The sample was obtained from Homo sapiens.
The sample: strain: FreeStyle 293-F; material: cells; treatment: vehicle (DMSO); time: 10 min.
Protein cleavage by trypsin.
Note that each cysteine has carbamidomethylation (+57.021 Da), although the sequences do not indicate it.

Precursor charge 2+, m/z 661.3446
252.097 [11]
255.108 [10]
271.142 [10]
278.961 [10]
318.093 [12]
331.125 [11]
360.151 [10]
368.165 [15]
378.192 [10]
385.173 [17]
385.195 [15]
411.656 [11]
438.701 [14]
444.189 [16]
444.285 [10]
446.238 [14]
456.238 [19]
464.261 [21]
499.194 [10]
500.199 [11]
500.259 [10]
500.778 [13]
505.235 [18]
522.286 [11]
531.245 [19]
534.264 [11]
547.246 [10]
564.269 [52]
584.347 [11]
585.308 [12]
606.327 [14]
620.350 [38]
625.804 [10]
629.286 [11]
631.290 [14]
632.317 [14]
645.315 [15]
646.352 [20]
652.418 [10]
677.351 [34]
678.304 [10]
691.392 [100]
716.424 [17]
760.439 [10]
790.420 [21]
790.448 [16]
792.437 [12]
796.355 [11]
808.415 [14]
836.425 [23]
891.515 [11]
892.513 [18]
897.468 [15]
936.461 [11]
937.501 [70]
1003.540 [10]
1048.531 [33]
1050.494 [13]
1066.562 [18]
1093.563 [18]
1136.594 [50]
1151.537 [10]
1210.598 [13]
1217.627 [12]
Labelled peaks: y4 = 464.261; y6 = 620.350; b6 = 631.290; y7 = 691.392; y8 = 790.448; y9 = 891.515; y11 = 1093.563
Likeliest peptide: IDDSTVAGVAFAR 0.99
Modified residues: none | Calculated mass: 1320.6674 Da | Matched intensity: 19% | Bonds covered: 6 of 12 | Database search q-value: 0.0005 | Stretches of unproven order: I1-D2, D3-S4, G8-V9, A10-R13